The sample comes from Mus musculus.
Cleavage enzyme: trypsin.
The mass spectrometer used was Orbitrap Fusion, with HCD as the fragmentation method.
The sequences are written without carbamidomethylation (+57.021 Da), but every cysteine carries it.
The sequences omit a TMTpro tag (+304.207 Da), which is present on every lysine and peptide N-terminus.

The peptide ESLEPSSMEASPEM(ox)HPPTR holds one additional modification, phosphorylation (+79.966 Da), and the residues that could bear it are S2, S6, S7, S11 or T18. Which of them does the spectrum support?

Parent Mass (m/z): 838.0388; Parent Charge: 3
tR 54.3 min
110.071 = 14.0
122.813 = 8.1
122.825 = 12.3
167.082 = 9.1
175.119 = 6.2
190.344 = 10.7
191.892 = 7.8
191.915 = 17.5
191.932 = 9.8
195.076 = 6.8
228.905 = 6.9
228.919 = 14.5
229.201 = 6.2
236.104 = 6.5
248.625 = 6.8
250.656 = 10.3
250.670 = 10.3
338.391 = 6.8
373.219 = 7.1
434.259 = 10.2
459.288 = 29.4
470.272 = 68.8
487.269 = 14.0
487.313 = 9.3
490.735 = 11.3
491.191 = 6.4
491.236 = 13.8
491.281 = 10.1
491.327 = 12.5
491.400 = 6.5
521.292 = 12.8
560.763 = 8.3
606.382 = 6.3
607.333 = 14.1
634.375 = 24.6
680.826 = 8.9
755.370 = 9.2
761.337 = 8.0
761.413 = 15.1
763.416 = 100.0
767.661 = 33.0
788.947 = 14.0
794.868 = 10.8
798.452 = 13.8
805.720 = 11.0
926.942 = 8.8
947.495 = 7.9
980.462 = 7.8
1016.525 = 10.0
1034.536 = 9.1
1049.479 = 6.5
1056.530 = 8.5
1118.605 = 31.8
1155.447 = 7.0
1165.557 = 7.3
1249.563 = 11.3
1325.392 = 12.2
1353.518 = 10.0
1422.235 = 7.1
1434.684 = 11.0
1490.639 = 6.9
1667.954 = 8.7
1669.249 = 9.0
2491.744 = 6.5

A fit to b7 at 1034.536 and b8 at 1165.557 is obtained with S11 and not with S7. It is S11, and not S6, that fits b6 at 947.495, b7 at 1034.536 and b8 at 1165.557. The fragment evidence, y4 at 470.272, y8++ at 490.735 and y5 at 607.333, agrees with S11 but not with T18. Result: site S11, ESLEPSSMEAS(ph)PEM(ox)HPPTR.

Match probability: 99%
Ions assigned: 110.07 [imm. H]; 175.12 [y1]; 373.22 [y3]; 434.26 [b1]; 470.27 [y4]; 490.74 [y8++]; 491.24 [y8++ isotope]; 521.29 [b2]; 560.76 [y10-H3PO4++]; 606.38 [a3]; 607.33 [y5]; 634.38 [b3]; 763.42 [b4]; 947.50 [b6]; 980.46 [y8]; 1016.53 [b7-H2O]; 1034.54 [b7]; 1049.48 [y9-H3PO4]; 1165.56 [b8]; 1249.56 [y11-H3PO4]; 1434.68 [b11-H3PO4]